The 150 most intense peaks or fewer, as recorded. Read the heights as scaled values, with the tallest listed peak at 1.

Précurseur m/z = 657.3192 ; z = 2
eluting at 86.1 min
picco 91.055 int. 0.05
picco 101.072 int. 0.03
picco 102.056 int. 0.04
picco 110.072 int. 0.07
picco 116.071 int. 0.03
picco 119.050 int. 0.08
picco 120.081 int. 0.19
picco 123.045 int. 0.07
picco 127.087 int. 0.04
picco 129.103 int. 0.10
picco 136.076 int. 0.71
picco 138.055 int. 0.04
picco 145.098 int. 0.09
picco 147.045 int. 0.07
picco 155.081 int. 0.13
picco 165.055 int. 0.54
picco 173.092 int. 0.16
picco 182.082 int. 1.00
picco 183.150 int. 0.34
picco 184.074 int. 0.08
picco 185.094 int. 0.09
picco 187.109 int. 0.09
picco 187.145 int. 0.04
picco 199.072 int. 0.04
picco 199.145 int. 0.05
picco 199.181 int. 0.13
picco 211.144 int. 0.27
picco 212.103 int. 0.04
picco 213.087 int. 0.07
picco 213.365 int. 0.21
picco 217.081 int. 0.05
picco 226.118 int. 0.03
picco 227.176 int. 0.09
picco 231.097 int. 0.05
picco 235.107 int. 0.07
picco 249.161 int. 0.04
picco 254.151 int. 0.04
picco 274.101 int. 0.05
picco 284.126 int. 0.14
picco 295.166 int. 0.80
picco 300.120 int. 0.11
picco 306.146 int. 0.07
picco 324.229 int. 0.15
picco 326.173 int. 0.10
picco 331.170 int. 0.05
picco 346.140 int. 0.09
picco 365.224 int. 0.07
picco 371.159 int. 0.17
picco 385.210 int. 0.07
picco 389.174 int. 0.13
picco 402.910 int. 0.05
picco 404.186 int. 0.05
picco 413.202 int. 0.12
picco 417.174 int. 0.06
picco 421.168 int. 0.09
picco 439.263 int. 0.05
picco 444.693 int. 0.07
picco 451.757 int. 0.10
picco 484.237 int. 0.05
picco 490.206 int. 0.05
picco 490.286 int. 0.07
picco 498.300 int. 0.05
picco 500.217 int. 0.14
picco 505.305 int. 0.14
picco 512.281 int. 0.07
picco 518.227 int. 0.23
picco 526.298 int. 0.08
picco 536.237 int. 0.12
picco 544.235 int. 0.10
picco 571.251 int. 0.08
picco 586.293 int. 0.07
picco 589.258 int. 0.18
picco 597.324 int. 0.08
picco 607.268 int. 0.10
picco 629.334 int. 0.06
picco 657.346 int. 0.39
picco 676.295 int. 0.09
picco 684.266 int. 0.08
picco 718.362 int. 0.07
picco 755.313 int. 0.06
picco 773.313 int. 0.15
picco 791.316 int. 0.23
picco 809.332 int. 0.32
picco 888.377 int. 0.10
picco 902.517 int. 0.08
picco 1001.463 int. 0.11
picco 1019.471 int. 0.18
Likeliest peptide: ATESFASDPILY
Chance of being right: 0.99
Mods: none
Formula: C60H88N12O21
Monoisotopic mass: 1312.6187 Da
Error: +3.9 ppm
Explained intensity: 61%
Bonds covered: 6 of 11
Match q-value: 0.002
Measured neutral mass: 1312.624 Da
Order not shown by the fragments: A1-T2, E3-F5, S7-D8, P9-I10
Fragment assignments: 102.06 (imm. E); 120.08 (imm. F); 136.08 (imm. Y); 145.10 (a2); 155.08 (b2-H2O); 173.09 (b2); 182.08 (y1); 183.15 (int. PI-CO); 185.09 (int. DP-CO); 199.07 (int. ES-H2O); 199.18 (int. IL-CO); 211.14 (int. PI); 213.09 (int. DP); 217.08 (int. ES); 227.18 (int. IL); 231.10 (int. TE); 235.11 (int. SF); 284.13 (b3-H2O); 295.17 (y2); 300.12 (int. SDP); 306.15 (int. SFA); 324.23 (int. PIL); 326.17 (int. DPI); 371.16 (b4-H2O); 413.20 (int. SDPI); 505.31 (y4); 518.23 (b5-H2O); 536.24 (b5); 589.26 (b6-H2O); 607.27 (b6); 676.30 (b7-H2O); 791.32 (b8-H2O); 809.33 (b8); 888.38 (b9-H2O); 1001.46 (b10-H2O); 1019.47 (b10)

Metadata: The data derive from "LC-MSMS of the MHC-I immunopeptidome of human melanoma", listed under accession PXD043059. Source species: Homo sapiens. Sample conditions: extract: MHC class I immunoprecipitated peptides. The analysis was done without digesting the sample with a protease. For these measurements the instrument was orbitrap.